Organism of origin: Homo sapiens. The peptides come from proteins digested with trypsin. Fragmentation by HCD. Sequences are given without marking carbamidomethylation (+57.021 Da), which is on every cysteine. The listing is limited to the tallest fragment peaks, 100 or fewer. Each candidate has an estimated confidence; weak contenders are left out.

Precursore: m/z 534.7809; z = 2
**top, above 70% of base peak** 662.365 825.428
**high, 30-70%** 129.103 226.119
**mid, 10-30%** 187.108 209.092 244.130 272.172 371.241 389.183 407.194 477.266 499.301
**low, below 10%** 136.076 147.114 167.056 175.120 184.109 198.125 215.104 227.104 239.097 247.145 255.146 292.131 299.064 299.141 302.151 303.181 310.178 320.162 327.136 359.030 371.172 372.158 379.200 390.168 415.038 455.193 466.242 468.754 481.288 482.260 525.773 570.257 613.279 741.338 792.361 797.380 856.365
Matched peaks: 136.076: imm(Y); 175.120: y(1); 226.119: b(2)-18; 227.104: b(2)-17; 244.130: b(2); 255.146: y(2)-17; 272.172: y(2); 292.131: internal-YQ; 299.141: internal-YY-28; 327.136: internal-YY; 371.241: y(3); 379.200: a(3); 389.183: b(3)-18; 390.168: b(3)-17; 407.194: b(3); 455.193: internal-YYQ; 468.754: y(7)-17(2+); 477.266: y(7)(2+); 481.288: y(4)-18; 499.301: y(4); 525.773: p-18(2+); 570.257: b(4); 662.365: y(5); 797.380: b(6); 825.428: y(6)
Interpretation: N[+0.9840]KYYQVPR
Estimated probability: 99%
PTMs: deamidation on N1; Molecular formula: C49H73N13O14; Theoretical neutral mass: 1067.5400 Da; Precursor error: +6.8 ppm; Matched intensity: 74%; Protein match: Guanylate-binding protein 2 (GBP2, P32456); Position in protein: 443-450